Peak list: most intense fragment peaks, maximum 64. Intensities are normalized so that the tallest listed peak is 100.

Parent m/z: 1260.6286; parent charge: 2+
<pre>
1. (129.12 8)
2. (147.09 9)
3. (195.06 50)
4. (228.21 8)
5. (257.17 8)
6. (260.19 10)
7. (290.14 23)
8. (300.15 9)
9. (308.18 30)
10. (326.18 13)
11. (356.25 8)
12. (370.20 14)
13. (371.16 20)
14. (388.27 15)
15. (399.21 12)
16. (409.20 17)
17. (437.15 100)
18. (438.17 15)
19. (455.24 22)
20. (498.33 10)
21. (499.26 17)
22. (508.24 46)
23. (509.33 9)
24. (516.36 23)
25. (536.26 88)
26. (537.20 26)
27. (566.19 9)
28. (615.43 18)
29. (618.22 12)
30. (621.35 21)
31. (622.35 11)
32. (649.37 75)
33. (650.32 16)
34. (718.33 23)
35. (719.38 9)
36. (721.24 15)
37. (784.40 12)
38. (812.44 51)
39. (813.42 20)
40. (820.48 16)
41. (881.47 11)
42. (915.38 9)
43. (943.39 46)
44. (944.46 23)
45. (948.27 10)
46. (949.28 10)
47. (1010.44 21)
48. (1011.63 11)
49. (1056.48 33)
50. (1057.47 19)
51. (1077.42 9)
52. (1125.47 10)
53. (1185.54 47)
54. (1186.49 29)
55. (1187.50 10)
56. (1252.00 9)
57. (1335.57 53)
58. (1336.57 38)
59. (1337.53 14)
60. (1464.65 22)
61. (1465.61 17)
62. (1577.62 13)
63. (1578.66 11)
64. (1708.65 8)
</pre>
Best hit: HGLEVIYMIEPIDEYCVQQLK
Probability: 0.99
Elemental formula: C114H178N26O34S2
Calculated mass: 2519.2440 Da
Precursor error: -0.5 ppm
Share of listed intensity explained: 86%
Bonds covered: 18 of 20
Residues the ladder does not order: H1-G2, P11-I12
Fragment matches:
- y1-H2O, 129.12
- y1, 147.09
- b2, 195.06
- y2, 260.19
- b3-H2O, 290.14
- b3, 308.18
- y3-H2O, 370.20
- y3-NH3, 371.16
- y3, 388.27
- a4, 409.20
- b4, 437.15
- b4 iso1, 438.17
- y4-H2O, 498.33
- y4-NH3, 499.26
- a5, 508.24
- y4, 516.36
- b5, 536.26
- b5 iso1, 537.20
- y5, 615.43
- a6, 621.35
- b6, 649.37
- b6 iso1, 650.32
- y6, 718.33
- y6 iso1, 719.38
- a7, 784.40
- b7, 812.44
- b7 iso1, 813.42
- b14 2+, 820.48
- y7, 881.47
- a8, 915.38
- b8, 943.39
- b8 iso1, 944.46
- y8, 1010.44
- y8 iso1, 1011.63
- b9, 1056.48
- b9 iso1, 1057.47
- y9, 1125.47
- b10, 1185.54
- b10 iso1, 1186.49
- y11, 1335.57
- y11 iso1, 1336.57
- y12, 1464.65
- y12 iso1, 1465.61
- y13, 1577.62
- y13 iso1, 1578.66
- y14, 1708.65

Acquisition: Sample from Homo sapiens. Digested with trypsin. MS instrument: Orbitrap Fusion Lumos. MS2 resolution: low (0.5 m/z tolerance).